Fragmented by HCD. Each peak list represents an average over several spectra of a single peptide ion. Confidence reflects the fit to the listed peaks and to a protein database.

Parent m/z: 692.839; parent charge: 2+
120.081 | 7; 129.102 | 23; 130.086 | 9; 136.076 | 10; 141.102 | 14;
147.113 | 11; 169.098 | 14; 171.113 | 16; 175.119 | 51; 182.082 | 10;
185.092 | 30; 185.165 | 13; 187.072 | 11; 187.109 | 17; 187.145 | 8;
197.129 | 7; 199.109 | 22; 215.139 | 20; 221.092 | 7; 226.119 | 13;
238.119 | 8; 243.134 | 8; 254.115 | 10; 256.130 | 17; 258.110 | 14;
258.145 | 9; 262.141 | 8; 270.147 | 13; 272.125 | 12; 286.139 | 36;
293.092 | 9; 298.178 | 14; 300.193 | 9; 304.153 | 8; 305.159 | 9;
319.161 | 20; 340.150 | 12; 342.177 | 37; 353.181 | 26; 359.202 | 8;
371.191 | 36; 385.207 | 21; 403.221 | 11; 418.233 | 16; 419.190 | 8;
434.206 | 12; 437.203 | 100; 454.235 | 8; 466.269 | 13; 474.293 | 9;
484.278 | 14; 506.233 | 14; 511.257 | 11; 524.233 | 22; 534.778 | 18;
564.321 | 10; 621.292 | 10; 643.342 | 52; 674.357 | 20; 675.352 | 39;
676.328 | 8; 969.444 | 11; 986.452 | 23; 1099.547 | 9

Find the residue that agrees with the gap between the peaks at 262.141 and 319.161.
A difference of 57.020 is observed; it matches glycine (G), residue mass 57.021.

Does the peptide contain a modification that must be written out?
No, none.

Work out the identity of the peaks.
- y1-H2O, 129.10
- y1-NH3, 130.09
- y1, 147.11
- b2, 187.07
- a3, 258.15
- y2, 262.14
- b3, 286.14
- y3, 319.16
- y4, 418.23
- y6, 643.34
- y9-NH3, 969.44
- y9, 986.45
- y10, 1099.55

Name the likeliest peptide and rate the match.
ADVINNDPQVGDK
Probability correct: 99%

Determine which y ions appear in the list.
y1, y2, y3, y4, y6, y9 and y10.

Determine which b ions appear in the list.
b2 and b3.